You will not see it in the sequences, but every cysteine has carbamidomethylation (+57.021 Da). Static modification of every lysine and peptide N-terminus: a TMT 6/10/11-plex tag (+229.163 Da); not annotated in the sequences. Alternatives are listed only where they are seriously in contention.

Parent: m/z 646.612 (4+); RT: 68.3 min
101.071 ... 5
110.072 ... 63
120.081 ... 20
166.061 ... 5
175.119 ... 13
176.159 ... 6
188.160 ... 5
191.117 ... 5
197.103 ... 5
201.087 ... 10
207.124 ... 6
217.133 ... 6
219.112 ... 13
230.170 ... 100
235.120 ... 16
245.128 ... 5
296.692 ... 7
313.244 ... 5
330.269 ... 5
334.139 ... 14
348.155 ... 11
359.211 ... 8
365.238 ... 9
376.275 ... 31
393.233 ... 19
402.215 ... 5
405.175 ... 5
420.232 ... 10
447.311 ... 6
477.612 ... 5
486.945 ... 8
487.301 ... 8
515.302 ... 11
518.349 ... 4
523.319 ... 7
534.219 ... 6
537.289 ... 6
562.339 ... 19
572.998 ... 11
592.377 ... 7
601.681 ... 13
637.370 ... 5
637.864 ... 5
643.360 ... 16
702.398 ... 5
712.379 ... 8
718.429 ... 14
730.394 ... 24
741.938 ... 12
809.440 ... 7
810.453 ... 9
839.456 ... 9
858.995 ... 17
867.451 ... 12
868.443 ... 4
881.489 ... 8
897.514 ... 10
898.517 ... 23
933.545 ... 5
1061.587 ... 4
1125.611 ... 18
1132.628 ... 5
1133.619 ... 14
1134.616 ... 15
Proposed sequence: DGIQSHPHKPFYGVGEK [very high]
Mods: only the fixed ones
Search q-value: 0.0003
Order not shown by the fragments: D1-G2, P7-H8, P10-F11, G13-V14, G15-E16
Interpreted peaks:
| m/z | ion |
|---|---|
| 230.170 | whole tag |
| 110.072 | Imm-H |
| 376.275 | y1 |
| 730.394 | b5 |
| 120.081 | Imm-F |
| 562.339 | y3 |
| 1125.611 | y8 |
| 858.995 | y11 2+ |
| 643.360 | b4 |
| 235.120 | internal HP |
| 718.429 | y5 |
| 867.451 | b6 |
| 741.938 | y9 2+ |
| 515.302 | b3 |
| 572.998 | y11 3+ |
| 839.456 | a6 |
| 881.489 | y6 |
| 486.945 | b9 3+ |
| 712.379 | b5-H2O |
| 592.377 | internal PHK |
| 207.124 | internal HP-CO |
| 217.133 | internal PF-CO |
| 702.398 | a5 |
| 402.215 | b2 |
| 101.071 | Imm-Q |
| 245.128 | internal PF |

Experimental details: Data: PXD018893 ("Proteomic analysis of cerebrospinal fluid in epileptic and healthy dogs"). This sample is of Canis lupus familiaris origin. Recorded for this sample: material: cerebrospinal fluid. For digestion, trypsin was used. Instrument | Q Exactive Plus.